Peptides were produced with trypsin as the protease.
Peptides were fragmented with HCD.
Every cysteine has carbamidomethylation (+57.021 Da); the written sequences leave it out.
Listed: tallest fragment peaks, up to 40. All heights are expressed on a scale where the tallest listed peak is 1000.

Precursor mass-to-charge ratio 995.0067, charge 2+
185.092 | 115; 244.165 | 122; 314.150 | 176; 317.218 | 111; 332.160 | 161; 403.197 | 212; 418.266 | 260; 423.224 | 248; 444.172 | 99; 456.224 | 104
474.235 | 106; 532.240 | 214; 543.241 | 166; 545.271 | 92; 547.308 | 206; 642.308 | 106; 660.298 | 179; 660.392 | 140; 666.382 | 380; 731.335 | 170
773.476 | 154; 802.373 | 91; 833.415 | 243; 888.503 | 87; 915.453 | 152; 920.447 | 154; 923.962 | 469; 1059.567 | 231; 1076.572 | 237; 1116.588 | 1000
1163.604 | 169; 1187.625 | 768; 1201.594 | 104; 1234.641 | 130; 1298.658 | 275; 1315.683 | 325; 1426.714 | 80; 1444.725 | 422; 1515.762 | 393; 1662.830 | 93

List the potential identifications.
AAPSFAEQAGGNDLLETGIK
Confidence in the match: 90%
Alternative assignments: nothing close

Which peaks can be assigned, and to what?
- 185.092: int PS
- 314.150: int PSF-H2O
- 317.218: y3
- 332.160: int PSF
- 403.197: int APSF
- 418.266: y4
- 456.224: b5-H2O
- 474.235: b5
- 532.240: int PSFAE
- 545.271: b6
- 547.308: y5
- 660.298: int PSFAEQ
- 660.392: y6
- 773.476: y7
- 802.373: b8
- 888.503: y8
- 915.453: y18-NH3 2+
- 923.962: y18 2+
- 1059.567: y10
- 1116.588: y11
- 1187.625: y12
- 1298.658: y13-NH3
- 1315.683: y13
- 1426.714: y14-H2O
- 1444.725: y14
- 1515.762: y15
- 1662.830: y16

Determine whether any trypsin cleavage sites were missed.
None present.